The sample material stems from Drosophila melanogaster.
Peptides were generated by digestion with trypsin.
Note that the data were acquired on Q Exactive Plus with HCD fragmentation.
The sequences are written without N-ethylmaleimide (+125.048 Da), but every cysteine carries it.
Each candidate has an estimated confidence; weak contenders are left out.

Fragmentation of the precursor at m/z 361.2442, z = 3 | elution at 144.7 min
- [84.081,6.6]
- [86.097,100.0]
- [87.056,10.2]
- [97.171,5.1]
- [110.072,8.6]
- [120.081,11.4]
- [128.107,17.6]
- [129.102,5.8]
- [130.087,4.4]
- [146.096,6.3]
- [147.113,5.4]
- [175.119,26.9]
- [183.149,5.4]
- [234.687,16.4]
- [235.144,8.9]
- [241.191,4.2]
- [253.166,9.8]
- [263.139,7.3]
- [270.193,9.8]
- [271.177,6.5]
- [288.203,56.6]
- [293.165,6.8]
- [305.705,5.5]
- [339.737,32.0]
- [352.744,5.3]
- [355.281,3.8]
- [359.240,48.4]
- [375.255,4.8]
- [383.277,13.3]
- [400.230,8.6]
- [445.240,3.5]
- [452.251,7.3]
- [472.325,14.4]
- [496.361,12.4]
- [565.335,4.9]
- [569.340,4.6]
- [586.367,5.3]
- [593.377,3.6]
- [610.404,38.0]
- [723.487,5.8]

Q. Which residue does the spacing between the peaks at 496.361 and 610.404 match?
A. Observed 114.043, residue mass 114.043, matched to asparagine (N).

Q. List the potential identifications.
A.
* LRILNLALR 0.99

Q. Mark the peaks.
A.
175.119 y1
288.203 y2
359.240 y3
472.325 y4
586.367 y5
270.193 b2
383.277 b3
496.361 b4
610.404 b5
305.705 b5^2
723.487 b6
271.177 y2-NH3
569.340 y5-NH3
253.166 b2-NH3
593.377 b5-NH3
355.281 a3
86.097 imm(L/I)
87.056 imm(N)

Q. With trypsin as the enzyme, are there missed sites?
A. 1, located after R2.

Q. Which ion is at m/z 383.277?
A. It is b3 at m/z 383.277: the first 3 residues (LRI), charge 1+.

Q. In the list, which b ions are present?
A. b2, b3, b4, b5 and b6.